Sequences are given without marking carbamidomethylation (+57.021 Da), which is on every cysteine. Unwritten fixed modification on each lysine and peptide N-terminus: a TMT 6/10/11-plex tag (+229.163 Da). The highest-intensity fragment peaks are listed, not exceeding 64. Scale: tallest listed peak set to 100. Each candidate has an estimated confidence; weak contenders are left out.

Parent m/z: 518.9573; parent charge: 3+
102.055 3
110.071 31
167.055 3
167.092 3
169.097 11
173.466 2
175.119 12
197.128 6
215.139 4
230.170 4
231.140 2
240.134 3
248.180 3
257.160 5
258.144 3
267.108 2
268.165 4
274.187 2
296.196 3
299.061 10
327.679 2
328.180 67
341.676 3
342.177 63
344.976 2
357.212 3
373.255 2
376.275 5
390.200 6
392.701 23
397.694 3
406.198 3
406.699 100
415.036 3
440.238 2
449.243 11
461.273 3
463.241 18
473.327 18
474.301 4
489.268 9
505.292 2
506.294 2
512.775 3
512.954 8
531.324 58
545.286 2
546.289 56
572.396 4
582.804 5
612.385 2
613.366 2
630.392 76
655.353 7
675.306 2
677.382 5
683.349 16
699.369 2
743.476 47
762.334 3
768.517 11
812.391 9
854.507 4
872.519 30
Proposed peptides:
1) CVGHEIVGTVVR, 99%
Modified residues: only the fixed ones
Error: -3.2 ppm
Explained intensity: 73%
Bonds covered: 11 of 11
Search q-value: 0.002
Protein: alcohol dehydrogenase (NADP(+)) (CTHT_0000590, G0RYU3)
Protein positions: 67-78
Organism: Chaetomium thermophilum
Specificity: one end was not made by the enzyme
Residues the ladder does not order: none
Fragment ions:
* 406.699 = b5++
* 630.392 = y6
* 342.177 = b4++
* 531.324 = y5
* 546.289 = b3
* 743.476 = y7
* 110.071 = imm H
* 872.519 = y8
* 463.241 = b6++
* 683.349 = b4
* 175.119 = y1
* 489.268 = b2
* 812.391 = b5
* 512.954 = precursor-H2O+++
* 655.353 = a4
* 390.200 = b1
* 257.160 = y2-NH3
* 582.804 = b9-H2O++
* 474.301 = y4
* 230.170 = cleaved tag
* 854.507 = y8-H2O
* 512.775 = b7++
* 397.694 = b5-H2O++
* 240.134 = internal VGT-H2O
* 357.212 = internal VGTV
* 102.055 = imm E
* 258.144 = internal VGT
* 461.273 = a2
* 505.292 = y9++
* 613.366 = y6-NH3
* 373.255 = y3
* 274.187 = y2
* 612.385 = y6-H2O
* 267.108 = internal HE

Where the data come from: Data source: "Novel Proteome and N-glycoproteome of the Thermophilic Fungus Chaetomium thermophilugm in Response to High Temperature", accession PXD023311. The sample was prepared from Thermochaetoides thermophila. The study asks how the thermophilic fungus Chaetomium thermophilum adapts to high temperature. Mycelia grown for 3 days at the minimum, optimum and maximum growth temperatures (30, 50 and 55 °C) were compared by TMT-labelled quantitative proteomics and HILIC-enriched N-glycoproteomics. Recorded for this sample: strain: CGMCC 3.17990; material: mycelium; medium: CCM medium; time: 3 days growth; temperature: 30, 50 and 55 °C mixed in one TMT set; fraction: 11. Protease used: trypsin. Mass spectrometer: Q Exactive Plus. Fragmentation method: HCD.